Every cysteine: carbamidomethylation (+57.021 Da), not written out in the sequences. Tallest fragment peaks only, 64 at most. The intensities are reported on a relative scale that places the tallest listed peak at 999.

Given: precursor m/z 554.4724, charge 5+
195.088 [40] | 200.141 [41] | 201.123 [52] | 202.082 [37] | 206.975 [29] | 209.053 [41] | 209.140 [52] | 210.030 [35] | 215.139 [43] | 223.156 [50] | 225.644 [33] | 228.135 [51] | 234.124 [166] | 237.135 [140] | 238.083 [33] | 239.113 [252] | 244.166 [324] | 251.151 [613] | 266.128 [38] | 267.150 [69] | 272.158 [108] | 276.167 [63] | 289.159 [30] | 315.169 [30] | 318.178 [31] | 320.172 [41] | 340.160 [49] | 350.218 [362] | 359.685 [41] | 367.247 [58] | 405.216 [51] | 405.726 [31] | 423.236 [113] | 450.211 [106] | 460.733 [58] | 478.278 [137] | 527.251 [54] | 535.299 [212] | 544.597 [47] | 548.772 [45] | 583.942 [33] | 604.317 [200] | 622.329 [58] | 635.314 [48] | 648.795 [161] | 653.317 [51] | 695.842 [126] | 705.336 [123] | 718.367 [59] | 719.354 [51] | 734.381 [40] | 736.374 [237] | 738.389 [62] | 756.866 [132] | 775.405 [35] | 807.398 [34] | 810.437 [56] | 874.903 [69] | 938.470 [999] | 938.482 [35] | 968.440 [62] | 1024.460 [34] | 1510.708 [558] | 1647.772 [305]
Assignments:
- y2 +TR, 276.17
- y3 +F, 423.24
- y5 +TE, 653.32
- y6^2 +R, 405.22
- y7 +E, 938.47
- y8^2 +D, 527.25
- y10^2 +NE, 648.80
- y11^2 +I, 705.34
- y12 +T, 1510.71
- y13 +H, 1647.77
- y14^2 +T, 874.90
- b2 +IH, 251.15
- b3 +V, 350.22
- b4 +Q, 478.28
- b5 +G, 535.30
- b6 +S, 622.33
- b7 +N, 736.37
- y5-18, 635.31
- y7-18^2, 460.73
- b6-18, 604.32
- b7-18, 718.37
- b7-17, 719.35
- b7-18^2, 359.69
- a2, 223.16
- int. VT, 201.12
- int. SN, 202.08
- int. HV-28, 209.14
- int. TI, 215.14
- int. VQ, 228.14
- int. HV, 237.14
- int. TH, 239.11
- int. NVT, 315.17
- int. THT, 340.16
Rank 1: IHVQGSNANVTHTINEDERTEFTR - 99%
Mods: none; Formula: C115H182N38O42; Intensity explained: 73%; Bonds covered: 17 of 23; From protein: Fimbrin (BJF96_g999, A0A2J8DWM2); Protein positions: 125-148; Organism: Verticillium dahliae; Precursor neutral mass: 2767.326 Da

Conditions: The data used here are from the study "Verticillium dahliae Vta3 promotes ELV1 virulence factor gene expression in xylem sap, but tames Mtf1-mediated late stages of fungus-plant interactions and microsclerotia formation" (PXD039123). Sample: Verticillium dahliae JR2. Mycelium grown 5 days in potato dextrose medium; protein extraction, GFP-Trap agarose pull-down, chloroform-methanol extraction, trypsin digest with RapiGest, StageTip cleanup; nanoLC-MS/MS on Q Exactive HF (HCD), MaxQuant/Perseus label-free analysis. Recorded for this sample: strain: JR2; material: mycelium; medium: potato dextrose medium; time: 5 days growth; extract: GFP-Trap pull-down eluate. Protease: trypsin. Measurements were performed with Q Exactive HF as the instrument. Where isotope peaks gave a fragment's charge, it was converted to its singly charged m/z.